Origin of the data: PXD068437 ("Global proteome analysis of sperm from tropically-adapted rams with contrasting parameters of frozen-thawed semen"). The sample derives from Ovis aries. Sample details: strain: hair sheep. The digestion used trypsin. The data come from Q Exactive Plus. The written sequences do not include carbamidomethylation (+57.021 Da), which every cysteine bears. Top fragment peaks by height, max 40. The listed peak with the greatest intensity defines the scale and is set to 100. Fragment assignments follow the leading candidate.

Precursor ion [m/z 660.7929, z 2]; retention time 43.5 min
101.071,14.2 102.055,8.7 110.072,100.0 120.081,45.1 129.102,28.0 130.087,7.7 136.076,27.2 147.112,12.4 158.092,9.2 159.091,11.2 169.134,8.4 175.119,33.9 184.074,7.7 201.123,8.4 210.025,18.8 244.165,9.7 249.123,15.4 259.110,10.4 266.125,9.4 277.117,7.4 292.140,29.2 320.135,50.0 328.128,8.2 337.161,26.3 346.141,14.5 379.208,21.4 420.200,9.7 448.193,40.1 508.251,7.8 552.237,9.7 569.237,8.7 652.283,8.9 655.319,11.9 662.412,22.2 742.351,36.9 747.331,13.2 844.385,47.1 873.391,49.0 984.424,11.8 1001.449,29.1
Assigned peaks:
y1 +R: 175.119
y3 +GF: 379.208
y4 +E: 508.251
y5 +F: 655.319
y6 +S: 742.351
y7 +M: 873.391
y8 +Q: 1001.449
b3 +(pyro)-QAH: 320.135
b4 +Q: 448.193
y1-NH3: 158.092
y8-NH3: 984.424
a3: 292.140
a4: 420.200
precursor-NH3 2+: 652.283
internal FE-CO: 249.123
internal FE-H2O: 259.110
internal HQ: 266.125
internal FE: 277.117
internal AHQ: 337.161
Q immonium: 101.071
E immonium: 102.055
H immonium: 110.072
F immonium: 120.081
Peptide: (pyro)-QAHQMSFEGFR (0.99)
Share of listed intensity explained: 69%
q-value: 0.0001